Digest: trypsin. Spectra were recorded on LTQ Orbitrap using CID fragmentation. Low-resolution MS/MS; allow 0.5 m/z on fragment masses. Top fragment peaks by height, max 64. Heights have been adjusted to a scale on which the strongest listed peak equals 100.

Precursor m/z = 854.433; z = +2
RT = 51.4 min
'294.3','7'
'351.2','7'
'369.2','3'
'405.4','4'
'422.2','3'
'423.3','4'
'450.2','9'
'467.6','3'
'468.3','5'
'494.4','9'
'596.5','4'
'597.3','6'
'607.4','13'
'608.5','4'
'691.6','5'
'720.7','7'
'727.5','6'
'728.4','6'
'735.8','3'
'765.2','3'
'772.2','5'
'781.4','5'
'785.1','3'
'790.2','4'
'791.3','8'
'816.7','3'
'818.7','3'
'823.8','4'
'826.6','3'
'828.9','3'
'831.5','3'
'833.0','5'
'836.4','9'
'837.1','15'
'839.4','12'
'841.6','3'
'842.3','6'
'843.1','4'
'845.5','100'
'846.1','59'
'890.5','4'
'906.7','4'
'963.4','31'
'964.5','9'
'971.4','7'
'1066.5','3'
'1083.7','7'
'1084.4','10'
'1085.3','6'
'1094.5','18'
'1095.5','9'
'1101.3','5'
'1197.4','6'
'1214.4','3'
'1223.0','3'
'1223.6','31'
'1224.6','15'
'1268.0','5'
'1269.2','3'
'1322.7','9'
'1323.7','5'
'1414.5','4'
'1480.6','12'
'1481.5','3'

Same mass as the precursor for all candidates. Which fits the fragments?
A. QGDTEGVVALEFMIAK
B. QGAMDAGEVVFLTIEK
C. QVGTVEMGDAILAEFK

QVGTVEMGDAILAEFK, listed as C.

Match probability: 0.99
Peak annotations: {"294.3": "y2", "423.3": "y3", "494.4": "y4", "607.4": "y5", "791.3": "y7", "963.4": "y9", "1094.5": "y10", "1223.6": "y11", "1322.7": "y12", "1480.6": "y14", "369.2": "b4-NH3", "468.3": "b5-NH3", "597.3": "b6-NH3", "727.5": "b7-H2O", "728.4": "b7-NH3", "971.4": "b10-NH3", "1084.4": "b11-NH3", "1197.4": "b12-NH3", "845.5": "p-H2O 2+", "608.5": "y5 iso1", "964.5": "y9 iso1", "1085.3": "b11-NH3 iso1", "1095.5": "y10 iso1", "1224.6": "y11 iso1", "1323.7": "y12 iso1", "1481.5": "y14 iso1"}